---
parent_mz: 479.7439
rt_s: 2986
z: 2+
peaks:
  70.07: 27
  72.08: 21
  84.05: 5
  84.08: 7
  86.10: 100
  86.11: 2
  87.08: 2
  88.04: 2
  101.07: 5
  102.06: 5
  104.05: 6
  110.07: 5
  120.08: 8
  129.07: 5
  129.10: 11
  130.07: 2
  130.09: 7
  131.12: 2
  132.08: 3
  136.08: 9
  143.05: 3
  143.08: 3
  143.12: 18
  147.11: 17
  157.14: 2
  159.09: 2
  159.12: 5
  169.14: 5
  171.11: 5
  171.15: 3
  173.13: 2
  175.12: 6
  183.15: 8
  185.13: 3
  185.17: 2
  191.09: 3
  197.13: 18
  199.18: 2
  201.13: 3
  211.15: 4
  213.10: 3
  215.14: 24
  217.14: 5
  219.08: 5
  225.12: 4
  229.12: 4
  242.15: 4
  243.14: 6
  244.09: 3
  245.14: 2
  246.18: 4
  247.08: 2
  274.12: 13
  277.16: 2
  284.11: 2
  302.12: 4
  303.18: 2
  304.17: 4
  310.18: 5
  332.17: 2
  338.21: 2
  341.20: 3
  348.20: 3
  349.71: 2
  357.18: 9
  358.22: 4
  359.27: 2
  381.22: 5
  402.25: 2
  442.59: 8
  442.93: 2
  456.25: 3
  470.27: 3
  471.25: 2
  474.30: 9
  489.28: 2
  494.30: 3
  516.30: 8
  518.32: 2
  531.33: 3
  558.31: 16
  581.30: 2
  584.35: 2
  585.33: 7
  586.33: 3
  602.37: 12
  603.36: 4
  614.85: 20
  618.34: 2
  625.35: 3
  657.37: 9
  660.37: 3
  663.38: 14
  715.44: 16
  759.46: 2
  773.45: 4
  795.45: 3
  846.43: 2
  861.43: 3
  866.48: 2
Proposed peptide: DWYLAYK
Assignment confidence: 70%
Assignments: [(84.08, "imm. K-NH3"), (86.10, "imm. L/I"), (88.04, "a1"), (129.10, "y1-H2O"), (130.09, "y1-NH3"), (136.08, "imm. Y"), (147.11, "y1"), (159.09, "imm. W"), (274.12, "a2"), (284.11, "b2-H2O"), (302.12, "b2"), (310.18, "y2"), (348.20, "int(YLA)"), (381.22, "y3"), (494.30, "y4"), (657.37, "y5")]

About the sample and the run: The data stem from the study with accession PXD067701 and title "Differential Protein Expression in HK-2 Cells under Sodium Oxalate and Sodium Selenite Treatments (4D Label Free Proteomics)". The biological source of the sample is Homo sapiens. Recorded for this sample: strain: HK-2; material: cells. The digesting enzyme was trypsin. The mass spectrometer used was Q Exactive, with HCD as the fragmentation method.